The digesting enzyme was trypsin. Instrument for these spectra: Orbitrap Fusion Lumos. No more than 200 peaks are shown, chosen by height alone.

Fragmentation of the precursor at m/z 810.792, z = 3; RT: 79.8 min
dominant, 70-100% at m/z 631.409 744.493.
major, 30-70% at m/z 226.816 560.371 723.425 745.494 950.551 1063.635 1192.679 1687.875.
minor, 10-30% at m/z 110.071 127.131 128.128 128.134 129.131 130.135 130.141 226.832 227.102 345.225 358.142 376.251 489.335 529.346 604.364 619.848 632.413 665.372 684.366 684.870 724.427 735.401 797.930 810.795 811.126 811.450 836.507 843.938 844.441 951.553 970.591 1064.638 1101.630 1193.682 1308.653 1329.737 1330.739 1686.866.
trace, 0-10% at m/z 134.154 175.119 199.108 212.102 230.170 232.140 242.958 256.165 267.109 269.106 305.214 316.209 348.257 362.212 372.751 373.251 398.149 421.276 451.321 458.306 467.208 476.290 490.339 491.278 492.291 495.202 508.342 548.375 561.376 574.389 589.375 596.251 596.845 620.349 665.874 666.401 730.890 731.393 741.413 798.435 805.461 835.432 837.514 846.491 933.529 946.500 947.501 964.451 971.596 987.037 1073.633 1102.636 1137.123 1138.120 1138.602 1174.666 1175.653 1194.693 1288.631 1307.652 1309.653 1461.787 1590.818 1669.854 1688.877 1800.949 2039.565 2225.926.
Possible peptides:
1. (+304.21)-AIAAIPEMHELNIGHAIIGR, tentative, 50%
2. (+304.21)-AIAALPEMHELNIGHAIIGR, tentative, 50%
Mass alone cannot separate the I and L versions.
Precursor neutral mass: 2429.354 Da
Assignments (top candidate): 744.493 b5; 631.409 b4; 1063.635 y10; 723.425 y7; 1687.875 y15 isotope; 950.551 y9; 560.371 b3; 1192.679 y11; 745.494 b5 isotope; 811.126 precursor^3 isotope; 1064.638 y10 isotope; 1686.866 y15; 684.366 b10^2; 110.071 immonium H; 684.870 b10^2 isotope; 836.507 y8; 127.131 reporter; 632.413 b4 isotope; 844.441 y15^2 isotope; 951.553 y9 isotope; 1193.682 y11 isotope; 130.135 reporter; 376.251 b1; 489.335 b2; 128.128 reporter; 970.591 b7; 619.848 b9^2; 1329.737 y12; 128.134 reporter; 529.346 y5; 1101.630 b8; 724.427 y7 isotope; 1330.739 y12 isotope; 843.938 y15^2; 129.131 reporter; 227.102 int PE; 345.225 y3; 130.141 reporter; 810.795 precursor^3; 358.142 int PEM; 665.372 y12^2; 797.930 b12^2; 666.401 y6; 620.349 b9^2 isotope; 971.596 b7 isotope; 798.435 b12^2 isotope; 1688.877 y15 2nd isotope; 134.154 reporter; 665.874 y12^2 isotope; 835.432 y15-NH3^2; 837.514 y8 isotope; 232.140 y2; 561.376 b3 isotope; 458.306 y4; 731.393 y13^2 isotope; 1102.636 b8 isotope; 199.108 int PE-CO; 730.890 y13^2; 267.109 int HE; 175.119 y1; 269.106 int MH; 256.165 int IAA; 1669.854 y15-NH3; 1175.653 y11-NH3; 398.149 int EMH; 305.214 whole tag; 1174.666 y11-H2O; 495.202 int PEMH; 490.339 b2 isotope; 348.257 a1; 933.529 y9-NH3; 596.845 y11^2; 1194.693 y11 2nd isotope; 987.037 b16^2; 362.212 y7^2; 1073.633 a8